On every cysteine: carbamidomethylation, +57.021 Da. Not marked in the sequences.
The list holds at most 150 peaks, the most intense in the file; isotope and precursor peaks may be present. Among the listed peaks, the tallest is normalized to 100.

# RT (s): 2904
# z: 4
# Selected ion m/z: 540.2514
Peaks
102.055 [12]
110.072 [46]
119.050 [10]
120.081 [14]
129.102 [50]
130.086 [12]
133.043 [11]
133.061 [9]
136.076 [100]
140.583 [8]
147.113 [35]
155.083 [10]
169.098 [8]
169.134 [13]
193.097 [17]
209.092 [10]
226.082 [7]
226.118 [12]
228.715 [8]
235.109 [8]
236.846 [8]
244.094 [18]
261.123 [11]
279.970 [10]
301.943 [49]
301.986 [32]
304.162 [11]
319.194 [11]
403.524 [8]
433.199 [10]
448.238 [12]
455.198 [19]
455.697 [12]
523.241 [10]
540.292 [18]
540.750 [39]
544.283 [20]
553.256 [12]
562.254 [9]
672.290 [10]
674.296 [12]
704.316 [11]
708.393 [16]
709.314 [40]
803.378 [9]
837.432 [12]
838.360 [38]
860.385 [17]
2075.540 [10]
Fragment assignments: 102.055 = imm. E, 110.072 = imm. H, 120.081 = imm. F, 129.102 = y1-H2O, 130.086 = y1-NH3, 133.043 = imm. C(cam), 136.076 = imm. Y, 147.113 = y1, 169.098 = int(AP), 455.198 = b8++, 455.697 = b8++ 13C, 544.283 = y4, 553.256 = b10++, 704.316 = y5, 709.314 = b6, 803.378 = y6, 838.360 = b7
Interpretation: HTFEGHEAPVYSVCPHYK (confidence 0.90)
Calculated mass: 2156.9738 Da | Backbone bonds with an ion: 8 of 17 | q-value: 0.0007

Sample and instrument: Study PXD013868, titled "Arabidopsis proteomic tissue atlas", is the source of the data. The sample under study is from Arabidopsis thaliana. Sample details: strain: Columbia-0; genotype: wild type. The proteins were cleaved with trypsin. Instrument = Q Exactive HF; fragmentation = HCD.